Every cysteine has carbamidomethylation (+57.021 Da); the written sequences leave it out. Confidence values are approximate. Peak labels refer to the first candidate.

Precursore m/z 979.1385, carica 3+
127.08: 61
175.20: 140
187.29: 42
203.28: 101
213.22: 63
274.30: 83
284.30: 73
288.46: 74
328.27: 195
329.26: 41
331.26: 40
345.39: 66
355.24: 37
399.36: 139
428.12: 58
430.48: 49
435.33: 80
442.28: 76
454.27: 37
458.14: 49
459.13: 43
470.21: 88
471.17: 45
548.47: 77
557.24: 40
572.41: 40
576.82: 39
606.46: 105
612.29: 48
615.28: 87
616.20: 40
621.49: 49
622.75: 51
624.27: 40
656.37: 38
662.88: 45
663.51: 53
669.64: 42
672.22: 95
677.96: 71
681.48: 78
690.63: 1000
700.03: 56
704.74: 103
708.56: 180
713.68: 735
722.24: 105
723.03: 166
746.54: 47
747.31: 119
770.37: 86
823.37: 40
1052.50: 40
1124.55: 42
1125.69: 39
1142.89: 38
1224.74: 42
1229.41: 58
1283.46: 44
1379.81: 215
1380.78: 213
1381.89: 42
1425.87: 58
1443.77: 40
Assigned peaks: 288.46 (y2 +LR); 435.33 (y3 +F); 548.47 (y4 +L); 708.56 (y5 +C); 1379.81 (y12); 747.31 (y13++ +L); 203.28 (b2 +AM); 274.30 (b3 +A); 345.39 (b4 +A); 615.28 (b12++); 672.22 (b13++ +L); 1443.77 (b14 +T); 722.24 (b14++); 328.27 (b4-NH3); 656.37 (b7-H2O); 606.46 (b12-H2O++); 1425.87 (b14-H2O); 713.68 (b14-H2O++); 770.37 (b15-H2O++); 175.20 (y1 or a2); 690.63 (y12++ or y5-H2O); 1380.78 (y12 M+1)
Ranked matches: {"AMAALTDHPYASLTLPDDAASDCLFLR": "99%"}
Share of listed intensity explained: 63%
Backbone bonds with an ion: 11 of 26
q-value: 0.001
Protein's organism: Mus musculus
Order taken from the database: A1-M2, L5-S12, P16-D22, L26-R27

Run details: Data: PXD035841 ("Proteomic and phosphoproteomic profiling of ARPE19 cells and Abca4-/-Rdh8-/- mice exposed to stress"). The study covers Homo sapiens and Mus musculus. Experimental condition: genotype: Abca4-/-Rdh8-/- double knockout; material: retina. Protein digestion was performed with trypsin. Fragment spectra were generated by HCD and measured on Orbitrap Fusion Lumos. MS2 resolution: low (0.5 m/z tolerance).